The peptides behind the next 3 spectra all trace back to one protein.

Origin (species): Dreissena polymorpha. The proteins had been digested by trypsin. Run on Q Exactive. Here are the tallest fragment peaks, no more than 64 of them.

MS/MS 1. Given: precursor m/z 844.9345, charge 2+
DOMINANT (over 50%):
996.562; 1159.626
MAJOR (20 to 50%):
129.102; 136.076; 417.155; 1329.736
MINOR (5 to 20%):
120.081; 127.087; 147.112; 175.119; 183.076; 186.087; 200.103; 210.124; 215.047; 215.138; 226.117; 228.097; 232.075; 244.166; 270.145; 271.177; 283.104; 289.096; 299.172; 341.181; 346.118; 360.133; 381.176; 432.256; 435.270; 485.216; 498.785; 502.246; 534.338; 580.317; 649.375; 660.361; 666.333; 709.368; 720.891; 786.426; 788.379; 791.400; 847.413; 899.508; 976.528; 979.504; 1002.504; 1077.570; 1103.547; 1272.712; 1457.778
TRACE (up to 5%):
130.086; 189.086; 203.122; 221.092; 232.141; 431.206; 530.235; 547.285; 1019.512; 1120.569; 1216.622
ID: AC(+57.02)QGIYPLHDVFIR
Confidence: very high
Ion assignments: 120.08: Imm-F, 136.08: Imm-Y, 175.12: y1, 186.09: internal QG, 232.08: b2, 271.18: y2-17, 289.10: internal C(+57.02)Q, 299.17: internal QGI, 346.12: internal C(+57.02)QG, 360.13: b3, 417.16: b4, 435.27: y3, 498.79: y8^2+, 502.25: a5, 530.24: b5, 534.34: y4, 580.32: y9^2+, 709.37: internal PLHDVF, 720.89: y12-17^2+, 786.43: y6, 899.51: y7, 996.56: y8, 1159.63: y9, 1272.71: y10, 1329.74: y11, 1457.78: y12

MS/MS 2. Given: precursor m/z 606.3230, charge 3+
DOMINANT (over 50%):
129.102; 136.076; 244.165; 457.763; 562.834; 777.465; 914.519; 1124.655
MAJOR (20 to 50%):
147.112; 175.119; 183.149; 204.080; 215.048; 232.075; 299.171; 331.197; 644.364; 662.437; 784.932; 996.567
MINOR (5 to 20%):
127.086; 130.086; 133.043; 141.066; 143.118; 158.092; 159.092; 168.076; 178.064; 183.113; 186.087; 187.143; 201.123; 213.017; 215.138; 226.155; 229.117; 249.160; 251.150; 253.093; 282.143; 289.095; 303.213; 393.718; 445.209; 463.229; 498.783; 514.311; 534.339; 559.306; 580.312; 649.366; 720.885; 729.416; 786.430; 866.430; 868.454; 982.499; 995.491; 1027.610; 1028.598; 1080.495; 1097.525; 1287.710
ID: AC(+57.02)QGIYPLHDVFIRK
Confidence: very high
Ion assignments: 129.10: y1-18, 130.09: y1-17, 133.04: Imm-C(cam), 136.08: Imm-Y, 147.11: y1, 158.09: internal QG-28, 186.09: internal QG, 204.08: a2, 232.08: b2, 251.15: internal LH, 253.09: internal HD, 289.10: internal C(+57.02)Q, 299.17: internal QGI, 303.21: y2, 457.76: y7^2+, 463.23: internal PLHD, 514.31: y8^2+, 562.83: y9^2+, 644.36: y10^2+, 662.44: y5, 729.42: y12^2+, 777.47: y6, 784.93: y13-17^2+, 914.52: y7, 1027.61: y8, 1124.66: y9, 1287.71: y10

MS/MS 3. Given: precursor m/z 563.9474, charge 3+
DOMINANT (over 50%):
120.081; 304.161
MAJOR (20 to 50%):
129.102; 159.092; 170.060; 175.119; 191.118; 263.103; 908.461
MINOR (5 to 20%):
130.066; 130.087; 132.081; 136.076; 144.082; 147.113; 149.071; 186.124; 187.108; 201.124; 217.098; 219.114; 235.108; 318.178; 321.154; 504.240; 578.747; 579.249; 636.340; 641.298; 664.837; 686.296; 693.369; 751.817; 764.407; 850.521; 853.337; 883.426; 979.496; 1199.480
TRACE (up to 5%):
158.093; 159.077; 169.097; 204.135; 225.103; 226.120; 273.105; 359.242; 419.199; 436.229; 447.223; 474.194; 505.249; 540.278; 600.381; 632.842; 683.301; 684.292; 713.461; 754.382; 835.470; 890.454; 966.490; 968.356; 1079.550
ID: FDVGKLM(+15.99)ELHGEGGGK
Confidence: very high
Ion assignments: 120.08: Imm-F, 129.10: y1-18, 130.09: y1-17, 147.11: y1, 186.12: y2-18, 187.11: y2-17, 204.14: y2, 235.11: a2, 263.10: b2, 318.18: y4, 321.15: y7^2+, 419.20: b4, 447.22: y5, 504.24: y6, 641.30: y7, 664.84: y13^2+, 754.38: y8, 883.43: y9, 1079.55: y11-64

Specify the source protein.
Small ribosomal subunit protein eS1 (DPMN_115966, A0A9D4KNV9).

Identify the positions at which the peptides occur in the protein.
ACQGIYPLHDVFIR (200-213), ACQGIYPLHDVFIRK (200-214), FDVGKLMELHGEGGGK (223-238).

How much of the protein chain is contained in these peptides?
Of the 262 residues in the protein, the peptides cover 31, or 12%.